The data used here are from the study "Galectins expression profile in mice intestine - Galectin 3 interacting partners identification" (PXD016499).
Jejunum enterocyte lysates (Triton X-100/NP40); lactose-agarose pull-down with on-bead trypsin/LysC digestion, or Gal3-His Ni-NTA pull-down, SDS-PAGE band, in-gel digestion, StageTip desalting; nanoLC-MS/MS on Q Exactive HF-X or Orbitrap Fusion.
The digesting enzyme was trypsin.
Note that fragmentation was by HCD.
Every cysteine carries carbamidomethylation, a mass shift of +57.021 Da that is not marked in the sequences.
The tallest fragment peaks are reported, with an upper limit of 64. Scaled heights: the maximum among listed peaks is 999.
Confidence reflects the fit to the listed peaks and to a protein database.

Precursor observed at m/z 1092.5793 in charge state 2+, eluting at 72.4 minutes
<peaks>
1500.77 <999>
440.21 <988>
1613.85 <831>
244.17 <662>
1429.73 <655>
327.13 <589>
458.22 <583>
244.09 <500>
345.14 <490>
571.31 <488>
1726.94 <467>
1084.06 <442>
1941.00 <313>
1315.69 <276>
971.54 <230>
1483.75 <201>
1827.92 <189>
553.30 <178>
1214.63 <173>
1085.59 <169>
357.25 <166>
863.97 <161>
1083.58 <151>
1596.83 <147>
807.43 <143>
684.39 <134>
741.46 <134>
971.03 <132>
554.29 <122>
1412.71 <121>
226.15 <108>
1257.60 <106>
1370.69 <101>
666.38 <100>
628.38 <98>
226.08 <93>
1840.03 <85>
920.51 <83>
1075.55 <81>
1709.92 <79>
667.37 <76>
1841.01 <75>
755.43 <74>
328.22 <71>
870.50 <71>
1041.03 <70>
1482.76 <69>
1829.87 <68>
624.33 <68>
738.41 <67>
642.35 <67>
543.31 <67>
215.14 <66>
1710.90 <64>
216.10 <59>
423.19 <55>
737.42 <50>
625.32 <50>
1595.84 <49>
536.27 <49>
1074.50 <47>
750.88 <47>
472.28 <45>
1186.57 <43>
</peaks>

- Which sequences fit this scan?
  NETIILANTENTELRDLPK
Assignment confidence: 99%
Not ruled out: none

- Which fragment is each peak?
  y2 at 244.17, y3 at 357.25, y4 at 472.28, y5 at 628.38, y6 at 741.46, y7 at 870.50, y9 at 1085.59, y10 at 1214.63, y11 at 1315.69, y12 at 1429.73, y13 at 1500.77, y13^2+ at 750.88, y14 at 1613.85, y14^2+ at 807.43, y15 at 1726.94, y15^2+ at 863.97, y16 at 1840.03, y16^2+ at 920.51, y17^2+ at 971.03, b2 at 244.09, b3 at 345.14, b4 at 458.22, b5 at 571.31, b6 at 684.39, b7 at 755.43, b16 at 1827.92, b17 at 1941.00, y2-H2O at 226.15, y12-NH3 at 1412.71, y13-H2O at 1482.76, y14-H2O at 1595.84, y14-NH3 at 1596.83, b2-H2O at 226.08, b3-H2O at 327.13, b4-H2O at 440.21, b5-H2O at 553.30, b5-NH3 at 554.29, b6-H2O at 666.38, b6-NH3 at 667.37, b7-H2O at 737.42, b7-NH3 at 738.41, a2 at 216.10, a5 at 543.31, precursor-H2O^2+ at 1083.58, precursor-NH3^2+ at 1084.06, internal TI at 215.14, internal TII at 328.22, y17^2+ isotope at 971.54